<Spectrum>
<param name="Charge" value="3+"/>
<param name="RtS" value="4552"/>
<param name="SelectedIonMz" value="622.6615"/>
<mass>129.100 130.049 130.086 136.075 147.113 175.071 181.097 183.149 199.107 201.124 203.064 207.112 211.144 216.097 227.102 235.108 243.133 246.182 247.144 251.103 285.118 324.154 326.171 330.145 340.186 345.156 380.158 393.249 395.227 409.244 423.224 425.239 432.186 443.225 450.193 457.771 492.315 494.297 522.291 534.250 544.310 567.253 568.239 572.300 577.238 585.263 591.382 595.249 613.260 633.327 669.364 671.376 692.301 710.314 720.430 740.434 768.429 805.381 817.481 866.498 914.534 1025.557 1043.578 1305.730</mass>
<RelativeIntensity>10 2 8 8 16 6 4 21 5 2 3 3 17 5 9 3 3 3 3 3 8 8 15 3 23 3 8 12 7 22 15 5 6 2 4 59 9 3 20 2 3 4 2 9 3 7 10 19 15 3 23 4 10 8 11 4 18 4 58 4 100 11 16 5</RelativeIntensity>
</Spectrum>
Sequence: FSQSYPIEPPEVVFVK
Estimated probability: 99%
Alternative assignments: nothing close
Modifications: none | Formula: C90H132N18O25 | Calculated mass: 1864.9611 Da | Mass error: +0.8 ppm | Bonds covered: 13 of 15
Assigned peaks: 147.113 is y1, 246.182 is y2, 393.249 is y3, 492.315 is y4, 591.382 is y5, 720.430 is y6, 817.481 is y7, 409.244 is y7²⁺, 914.534 is y8, 457.771 is y8²⁺, 1043.578 is y9, 522.291 is y9²⁺, 235.108 is b2, 450.193 is b4, 613.260 is b5, 710.314 is b6, 130.086 is y1-NH3, 1025.557 is y9-H2O, 345.156 is b3-H2O, 432.186 is b4-H2O, 595.249 is b5-H2O, 692.301 is b6-H2O, 805.381 is b7-H2O, 207.112 is a2, 585.263 is a5, 183.149 is internal PI-CO, 199.107 is internal EP-CO, 211.144 is internal PI, 216.097 is internal SQ, 227.102 is internal EP, 243.133 is internal IE, 247.144 is internal VF, 251.103 is internal SY, 324.154 is internal EPP, 326.171 is internal PEV, 340.186 is internal PIE, 423.224 is internal PPEV, 425.239 is internal PEVV, 669.364 is internal PPEVVF, 671.376 is internal PEVVFV, 136.075 is Imm-Y

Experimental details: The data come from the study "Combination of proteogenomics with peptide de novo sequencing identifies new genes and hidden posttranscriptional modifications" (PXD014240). The sample was sourced from Sordaria macrospora. Sample details: strain: R19027 (wild type); genotype: wild type; genome: PRJNA391581; material: mycelium; time: 7 days; medium: BMM liquid medium; method: trypsin digestion, pH 8. Proteins were cut into peptides with trypsin.